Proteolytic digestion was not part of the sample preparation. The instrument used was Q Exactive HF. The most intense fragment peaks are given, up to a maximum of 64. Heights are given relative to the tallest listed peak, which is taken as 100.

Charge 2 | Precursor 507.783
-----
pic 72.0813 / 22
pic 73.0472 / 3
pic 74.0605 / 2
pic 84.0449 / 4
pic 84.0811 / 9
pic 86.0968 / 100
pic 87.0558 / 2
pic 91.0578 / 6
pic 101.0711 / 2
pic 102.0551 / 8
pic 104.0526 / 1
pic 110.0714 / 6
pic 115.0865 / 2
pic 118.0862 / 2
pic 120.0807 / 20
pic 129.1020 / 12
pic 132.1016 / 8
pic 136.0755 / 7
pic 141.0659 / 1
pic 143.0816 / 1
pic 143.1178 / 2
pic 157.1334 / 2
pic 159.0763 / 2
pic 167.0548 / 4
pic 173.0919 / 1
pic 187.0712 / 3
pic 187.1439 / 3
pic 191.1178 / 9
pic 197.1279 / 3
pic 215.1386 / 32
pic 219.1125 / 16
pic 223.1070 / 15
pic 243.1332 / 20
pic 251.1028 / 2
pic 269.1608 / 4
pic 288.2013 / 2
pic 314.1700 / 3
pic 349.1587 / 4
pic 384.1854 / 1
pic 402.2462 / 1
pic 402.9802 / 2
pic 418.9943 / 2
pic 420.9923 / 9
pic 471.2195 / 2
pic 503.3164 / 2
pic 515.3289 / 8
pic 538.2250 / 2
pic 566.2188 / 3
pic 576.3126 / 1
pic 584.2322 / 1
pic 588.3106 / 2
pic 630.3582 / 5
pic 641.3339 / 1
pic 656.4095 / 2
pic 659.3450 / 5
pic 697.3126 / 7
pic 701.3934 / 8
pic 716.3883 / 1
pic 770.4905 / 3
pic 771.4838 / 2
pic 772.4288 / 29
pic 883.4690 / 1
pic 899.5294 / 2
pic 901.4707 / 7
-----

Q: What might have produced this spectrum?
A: LEAADNLRL
Estimated confidence: 98%

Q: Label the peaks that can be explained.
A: 86.0968 [imm(L/I)], 215.1386 [a2], 772.4288 [y7], 243.1332 [b2], 132.1016 [y1], 515.3289 [y4], 701.3934 [y6], 102.0551 [imm(E)], 901.4707 [y8], 630.3582 [y5], 84.0449 [imm(E-18)], 187.0712 [internal-AD], 314.1700 [b3], 159.0763 [internal-AD-28], 288.2013 [y2], 87.0558 [imm(N)], 115.0865 [internal-AA-28], 883.4690 [b8], 143.0816 [internal-AA]

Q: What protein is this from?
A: Multifunctional methyltransferase subunit TRM112-like protein (TRMT112, Q9UI30), residues 55 to 63.